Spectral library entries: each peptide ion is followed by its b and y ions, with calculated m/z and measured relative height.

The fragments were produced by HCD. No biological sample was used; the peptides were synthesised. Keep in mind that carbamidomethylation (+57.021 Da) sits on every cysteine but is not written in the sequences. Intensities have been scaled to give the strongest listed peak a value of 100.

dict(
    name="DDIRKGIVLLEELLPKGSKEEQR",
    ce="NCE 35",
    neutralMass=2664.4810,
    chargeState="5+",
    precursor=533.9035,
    mz=np.array([175.119,231.061,303.178,343.185,353.524,391.219,399.727,417.209,428.914,432.220,449.261,471.928,481.257,500.246,505.803,514.942,529.783,552.637,561.263,562.345,586.325,590.332,626.867,628.341,642.867,685.363,689.358,691.388,707.388,747.930,771.910,776.390,798.447,828.452,833.411,897.515,961.506,1010.599,1058.559]),
    ab=np.array([4,4,10,2,32,4,5,9,3,6,6,1,18,2,9,3,100,10,5,6,15,4,7,3,9,3,1,17,12,4,16,1,4,7,9,2,1,1,4]),
    assignment=["y1","b2","y2","b6++","y9+++","y10+++","b7++","y7++","y11+++","y3","b8++","y12+++","y8++","b4","b9++","y13+++","y9++","y14+++","y4","b10++","y10++","y15+++","b11++","b5","y11++","b6","y5","b12++","y12++","b13++","y13++","y6","b7","y14++","y7","b8","y8","b9","y9"]
)

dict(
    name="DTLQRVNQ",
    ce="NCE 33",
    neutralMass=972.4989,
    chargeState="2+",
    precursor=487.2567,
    mz=np.array([147.076,217.082,261.119,330.166,360.188,379.219,516.289,614.326,644.347,713.394,757.432,827.437]),
    ab=np.array([22,29,15,2,2,3,37,30,100,15,72,17]),
    assignment=["y1","b2","y2","b3","y3","y6++","y4","b5","y5","b6","y6","b7"]
)

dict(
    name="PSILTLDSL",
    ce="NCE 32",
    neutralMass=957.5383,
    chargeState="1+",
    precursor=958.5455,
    mz=np.array([185.092,219.134,298.176,334.161,411.260,447.245,512.308,548.293,625.392,661.377,740.419,827.451]),
    ab=np.array([41,5,100,5,43,3,30,5,10,4,25,17]),
    assignment=["b2","y2","b3","y3","b4","y4","b5","y5","b6","y6","b7","b8"]
)

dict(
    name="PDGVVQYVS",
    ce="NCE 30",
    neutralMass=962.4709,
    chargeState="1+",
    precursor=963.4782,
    mz=np.array([213.087,270.108,369.177,468.245,596.304,759.367,858.436]),
    ab=np.array([15,33,100,52,43,37,17]),
    assignment=["b2","b3","b4","b5","b6","b7","b8"]
)

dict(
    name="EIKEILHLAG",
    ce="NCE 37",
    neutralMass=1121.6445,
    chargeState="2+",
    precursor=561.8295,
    mz=np.array([147.076,243.134,260.160,371.229,397.219,432.253,440.766,500.271,510.303,613.356,623.388,726.440,752.430,863.499,880.525]),
    ab=np.array([43,34,26,38,100,85,36,38,38,47,21,74,43,57,64]),
    assignment=["y2","b2","y3","b3","y4","b7++","y8++","b4","y5","b5","y6","b6","y7","b7","y8"]
)

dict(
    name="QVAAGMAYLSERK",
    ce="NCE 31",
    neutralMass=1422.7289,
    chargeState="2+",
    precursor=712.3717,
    mz=np.array([147.113,228.134,299.171,303.214,370.208,519.289,527.771,558.270,563.290,598.808,632.373,795.436,866.473,997.514,1054.535,1125.572,1196.609]),
    ab=np.array([24,100,68,35,15,56,12,12,9,18,53,76,71,32,65,35,47]),
    assignment=["y1","b2","b3","y2","b4","y4","y9++","b6","y10++","y11++","y5","y6","y7","y8","y9","y10","y11"]
)

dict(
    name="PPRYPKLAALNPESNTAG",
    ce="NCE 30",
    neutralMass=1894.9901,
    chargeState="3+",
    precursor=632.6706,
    mz=np.array([147.076,248.124,351.214,370.216,426.758,462.277,497.795,514.277,554.337,611.359,659.885,675.294,724.406,739.425,767.922,824.944,852.509,875.468,923.546,994.583,1107.667,1221.710]),
    ab=np.array([33,6,4,9,12,14,19,2,24,100,5,3,70,7,44,71,3,41,3,3,4,9]),
    assignment=["y2","y3","b3","b6++","b7++","b8++","b9++","b4","b10++","b11++","b12++","y7","b13++","b6","b14++","b15++","b7","b16++","b8","b9","b10","b11"]
)

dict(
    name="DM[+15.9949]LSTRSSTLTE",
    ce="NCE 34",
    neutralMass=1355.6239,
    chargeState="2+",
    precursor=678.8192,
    mz=np.array([148.060,249.108,263.070,362.192,376.154,404.187,463.186,498.227,605.293,720.334,793.405,807.367,894.453,981.485,995.446,1094.569,1108.530,1209.578]),
    ab=np.array([51,100,71,2,9,3,3,3,4,4,3,4,11,24,25,22,19,3]),
    assignment=["y1","y2","b2","y3","b3","b7++","b4","b9++","b11++","b6","y7","b7","y8","y9","b9","y10","b10","b11"]
)

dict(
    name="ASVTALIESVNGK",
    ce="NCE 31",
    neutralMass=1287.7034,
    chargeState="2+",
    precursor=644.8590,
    mz=np.array([147.113,159.076,204.134,258.145,318.177,359.193,417.246,430.230,504.278,516.290,543.314,633.320,656.398,746.404,785.440,859.488,872.472,930.525,1031.573,1130.642,1142.605]),
    ab=np.array([18,18,26,9,80,29,26,14,71,2,11,87,3,100,2,88,1,64,73,5,3]),
    assignment=["y1","b2","y2","b3","y3","b4","y4","b5","y5","y10++","b6","y6","b7","y7","b8","y8","b9","y9","y10","y11","b12"]
)

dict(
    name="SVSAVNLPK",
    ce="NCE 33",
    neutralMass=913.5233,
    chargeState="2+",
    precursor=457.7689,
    mz=np.array([147.113,187.108,244.166,274.140,357.250,444.245,471.293,570.361,641.398,728.430]),
    ab=np.array([12,56,91,6,17,1,20,21,15,100]),
    assignment=["y1","b2","y2","b3","y3","b5","y4","y5","y6","y7"]
)

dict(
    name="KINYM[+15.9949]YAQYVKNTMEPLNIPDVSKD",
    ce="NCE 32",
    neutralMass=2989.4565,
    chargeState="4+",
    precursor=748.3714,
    mz=np.array([134.045,242.186,262.140,330.664,333.668,349.172,356.229,387.206,415.199,448.240,450.718,514.747,519.293,545.273,549.295,563.267,596.279,660.320,666.328,766.882,773.404,777.722,817.406,829.391,850.930,882.926,887.447,900.428,947.447,1000.531,1028.487,1052.516,1097.584,1109.537,1191.550,1226.626,1290.619]),
    ab=np.array([3,2,14,34,3,19,3,3,2,12,4,2,4,3,11,9,3,100,5,3,8,2,8,8,2,5,16,7,18,2,10,3,4,7,5,3,10]),
    assignment=["y1","b2","y2","y6++","b5++","y3","b3","y7++","b6++","y4","b7++","b8++","b4","b13+++","y10++","y5","b9++","y6","b5","b12++","y7","b19+++","b13++","b6","y15++","b14++","y8","b7","b15++","y9","b8","b17++","y10","b18++","b9","y11","b10"]
)